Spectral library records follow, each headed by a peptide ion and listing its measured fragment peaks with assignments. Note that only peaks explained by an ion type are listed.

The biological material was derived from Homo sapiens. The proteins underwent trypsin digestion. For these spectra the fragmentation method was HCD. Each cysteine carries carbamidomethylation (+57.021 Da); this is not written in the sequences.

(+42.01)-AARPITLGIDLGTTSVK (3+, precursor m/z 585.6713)
143.118(131) "int(LG-CO)"
147.112(53) "y1"
171.112(102) "int(LG)"
201.123(107) "int(ID-CO)"
229.118(78) "int(ID)"
246.181(37) "y2"
286.139(109) "int(GID)"
333.213(111) "y3"
341.192(92) "b3"
374.228(89) "b7-H2O²⁺"
399.224(51) "int(LGID)"
411.744(74) "b8²⁺"
434.261(72) "y4"
535.308(105) "y5"
551.330(156) "b5"
574.318(78) "y6-H2O"
592.329(699) "y6"
624.382(42) "a6"
634.366(311) "b6-H2O"
652.376(494) "b6"
705.412(282) "y7"
737.466(96) "a7"
765.460(246) "b7"
794.489(39) "a8"
802.429(77) "y8-H2O"
820.439(653) "y8"
822.480(999) "b8"
933.522(64) "y9"
935.561(78) "b9"
990.543(188) "y10"
1050.592(355) "b10"
Estimated probability: 99%

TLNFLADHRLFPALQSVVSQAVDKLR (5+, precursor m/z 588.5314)
101.071(502) "imm(Q)"
120.081(344) "imm(F)"
159.112(280) "int(SV-CO)"
175.118(107) "y1"
187.107(352) "int(SV)"
187.143(999) "a2"
215.139(238) "b2"
216.097(129) "int(QS)"
329.181(133) "b3"
406.736(121) "y7-NH3²⁺"
416.296(230) "y3"
458.762(505) "y8²⁺"
508.297(635) "y9²⁺"
531.322(166) "y4"
601.347(568) "y11²⁺"
630.389(221) "y5"
656.364(120) "y12-H2O²⁺"
656.855(220) "y12-NH3²⁺"
664.855(339) "b11²⁺"
701.431(291) "y6"
713.384(132) "b12²⁺"
735.405(112) "p⁴⁺"
748.901(761) "b13²⁺"
749.403(770) "b13²⁺ 13C"
805.445(375) "b14²⁺"
869.463(119) "b15²⁺"
916.520(494) "y8"
1015.592(210) "y9"
Estimated probability: 99%